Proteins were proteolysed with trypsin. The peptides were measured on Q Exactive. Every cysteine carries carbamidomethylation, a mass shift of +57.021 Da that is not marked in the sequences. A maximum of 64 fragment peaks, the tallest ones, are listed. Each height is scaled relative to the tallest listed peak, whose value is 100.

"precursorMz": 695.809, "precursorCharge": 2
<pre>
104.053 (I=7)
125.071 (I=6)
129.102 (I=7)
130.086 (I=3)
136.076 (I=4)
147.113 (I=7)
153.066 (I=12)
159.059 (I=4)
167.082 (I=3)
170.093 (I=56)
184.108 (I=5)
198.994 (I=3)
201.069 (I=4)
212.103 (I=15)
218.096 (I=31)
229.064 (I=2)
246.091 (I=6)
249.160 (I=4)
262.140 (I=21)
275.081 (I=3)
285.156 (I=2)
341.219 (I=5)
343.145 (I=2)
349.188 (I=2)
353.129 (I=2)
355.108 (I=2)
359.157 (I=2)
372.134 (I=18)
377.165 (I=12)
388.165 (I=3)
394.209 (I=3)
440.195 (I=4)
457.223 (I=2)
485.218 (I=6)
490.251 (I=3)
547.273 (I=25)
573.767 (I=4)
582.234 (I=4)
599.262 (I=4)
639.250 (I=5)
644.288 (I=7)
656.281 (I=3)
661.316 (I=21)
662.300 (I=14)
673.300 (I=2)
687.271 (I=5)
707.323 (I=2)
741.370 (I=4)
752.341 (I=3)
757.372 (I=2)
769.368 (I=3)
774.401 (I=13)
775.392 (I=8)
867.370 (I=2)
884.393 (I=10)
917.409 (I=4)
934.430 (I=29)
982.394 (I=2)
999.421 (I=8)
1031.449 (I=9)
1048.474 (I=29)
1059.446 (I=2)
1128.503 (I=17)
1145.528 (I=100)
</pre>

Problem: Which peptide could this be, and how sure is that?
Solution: NMPNCLNGIDDK
Estimated confidence: high

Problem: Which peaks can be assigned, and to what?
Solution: 147.113 y1, 262.140 y2, 377.165 y3, 490.251 y4, 547.273 y5, 661.316 y6, 774.401 y7, 934.430 y8, 1048.474 y9, 1145.528 y10, 246.091 b2, 343.145 b3, 129.102 y1-H2O, 130.086 y1-NH3, 359.157 y3-H2O, 644.288 y6-NH3, 757.372 y7-NH3, 917.409 y8-NH3, 1031.449 y9-NH3, 1128.503 y10-NH3, 229.064 b2-NH3, 218.096 a2, 184.108 int(PN-CO), 212.103 int(PN), 275.081 int(NC), 285.156 int(LNG), 372.134 int(PNC), 388.165 int(NCL), 485.218 int(PNCL), 599.262 int(PNCLN), 656.281 int(PNCLNG), 104.053 M immonium

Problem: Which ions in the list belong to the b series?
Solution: b2 and b3.

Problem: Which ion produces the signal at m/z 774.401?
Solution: m/z 774.401 is assigned as y7, that is, the last 7 residues (LNGIDDK), charge 1+.

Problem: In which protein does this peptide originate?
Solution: Butyryl-CoA:acetate CoA-transferase (cat, A0A0B7GYD7, Treponema phagedenis), residues 159 to 170; number of other genes with the same peptide: 1.

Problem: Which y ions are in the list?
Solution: y1, y2, y3, y4, y5, y6, y7, y8, y9 and y10.